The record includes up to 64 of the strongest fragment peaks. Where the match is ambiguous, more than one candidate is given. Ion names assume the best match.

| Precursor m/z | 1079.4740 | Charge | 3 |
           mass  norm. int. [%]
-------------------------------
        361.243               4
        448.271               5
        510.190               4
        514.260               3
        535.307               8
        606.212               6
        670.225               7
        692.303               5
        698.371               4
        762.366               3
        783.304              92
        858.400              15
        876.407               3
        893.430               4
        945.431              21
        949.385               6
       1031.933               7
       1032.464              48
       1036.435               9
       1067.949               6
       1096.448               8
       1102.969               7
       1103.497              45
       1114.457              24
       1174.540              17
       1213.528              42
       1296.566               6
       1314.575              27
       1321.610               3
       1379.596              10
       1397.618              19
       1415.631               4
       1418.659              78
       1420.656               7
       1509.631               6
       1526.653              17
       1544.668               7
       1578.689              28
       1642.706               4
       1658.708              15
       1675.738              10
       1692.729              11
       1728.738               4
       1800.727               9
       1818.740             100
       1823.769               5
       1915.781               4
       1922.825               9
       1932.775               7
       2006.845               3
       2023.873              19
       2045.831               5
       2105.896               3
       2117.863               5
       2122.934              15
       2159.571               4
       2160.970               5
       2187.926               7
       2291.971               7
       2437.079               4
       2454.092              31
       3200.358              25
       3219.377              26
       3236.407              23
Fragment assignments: 361.243 y3 +TLK; 448.271 y4 +S; 535.307 y5 +S; 698.371 y6 +Y; 858.400 y7 +C(+57.02); 945.431 y8 +S; 1032.464 y9 +S; 1103.497 y10 +A; 1174.540 y11 +A; 1321.610 y12 +F; 1418.659 y13 +P; 1578.689 y14 +C(+57.02); 1692.729 y15 +N; 1922.825 y17 +TE; 2023.873 y18 +T; 2122.934 y19 +V; 2454.092 y22 +PSF; 510.190 b4; 670.225 b5 +C(+57.02); 783.304 b6 +L; 1114.457 b9 +PSF; 1213.528 b10 +V; 1314.575 b11 +T; 1415.631 b12 +T; 1544.668 b13 +E; 1658.708 b14 +N; 1818.740 b15 +C(+57.02); 1915.781 b16 +P; 1031.933 b17 2+ +F; 1102.969 b19 2+ +AA; 2291.971 b20 +S; 2006.845 y18-NH3; 2105.896 y19-NH3; 2437.079 y22-NH3; 949.385 b8-H2O; 1096.448 b9-H2O; 1296.566 b11-H2O; 1397.618 b12-H2O; 1526.653 b13-H2O; 1800.727 b15-H2O; 2045.831 b17-NH3; 2187.926 b19-NH3; 3236.407 precursor
Ranked matches:
* HDQEC(+57.02)LPSFVTTENC(+57.02)PFAASSC(+57.02)YSSTLK	99%
Monoisotopic mass: 3235.3897 Da | Explained intensity: 84% | Bond coverage: 20 of 27 | Source protein: Ly6/PLAUR domain-containing protein 4 (Lypd4, Q8BVP6) | Position in protein: 149-176 | Taxon: Mus musculus | Observed mass: 3235.400 Da | Order not fixed by the main ion series: H1-E4, P7-F9, T26-K28

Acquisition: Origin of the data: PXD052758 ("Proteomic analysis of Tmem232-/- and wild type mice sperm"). The sample is from Mus musculus. Conditions of this sample: material: sperm from caudal epididymis; time: 8 weeks old; multiplexed genotypes: Tmem232 knockout and wild type. The digestion used trypsin. Measured on timsTOF Pro. The peak lists were processed by MaxQuant, which moves fragments of known charge to their 1+ m/z.